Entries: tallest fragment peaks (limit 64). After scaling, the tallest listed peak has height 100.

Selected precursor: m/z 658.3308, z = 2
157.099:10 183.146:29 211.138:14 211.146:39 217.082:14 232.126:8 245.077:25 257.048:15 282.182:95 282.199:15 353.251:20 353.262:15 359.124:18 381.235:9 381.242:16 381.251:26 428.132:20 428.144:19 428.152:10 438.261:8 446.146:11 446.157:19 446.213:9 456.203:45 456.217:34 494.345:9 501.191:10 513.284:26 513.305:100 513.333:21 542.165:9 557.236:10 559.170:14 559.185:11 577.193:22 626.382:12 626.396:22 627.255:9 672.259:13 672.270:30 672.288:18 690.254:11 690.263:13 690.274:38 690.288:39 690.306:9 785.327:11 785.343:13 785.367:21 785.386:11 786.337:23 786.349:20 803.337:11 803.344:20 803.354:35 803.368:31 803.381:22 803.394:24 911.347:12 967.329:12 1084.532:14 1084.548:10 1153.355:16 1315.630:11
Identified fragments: 232.126 y3, 513.305 y6, 626.382 y7, 245.077 b2, 359.124 b3, 446.157 b4, 577.193 b5, 690.274 b6, 803.354 b7, 1084.532 b10, 428.144 b4-H2O, 559.185 b5-H2O, 672.270 b6-H2O, 785.343 b7-H2O, 786.337 b7-NH3, 217.082 a2, 282.182 int(PIA), 381.251 int(PIAV), 446.213 int(NSML)
Proposed sequence: DENSMLIPIAVGG 99%
Modified residues: none
Formula: C56H94N14O20S
Precursor mass error: -1.4 ppm
Explained intensity: 41%
Cleavages seen: 7 of 12
Organism: Homo sapiens
Stretches of unproven order: D1-E2, P8-A10, V11-G13

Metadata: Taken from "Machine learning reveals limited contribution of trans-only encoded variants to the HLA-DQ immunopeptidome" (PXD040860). Derived from Homo sapiens. Sample conditions: run type: fraction series; strain: IHW09060; material: HLA-homozygous B lymphoblastoid cells; medium: RPMI with 15% fetal bovine serum and sodium pyruvate; extract: HLA-DQ-bound peptides (SPVL3 antibody affinity eluate); fraction: RP-HPLC fraction 24. Measurement was carried out with no protease digestion. Source instrument: TripleTOF 5600.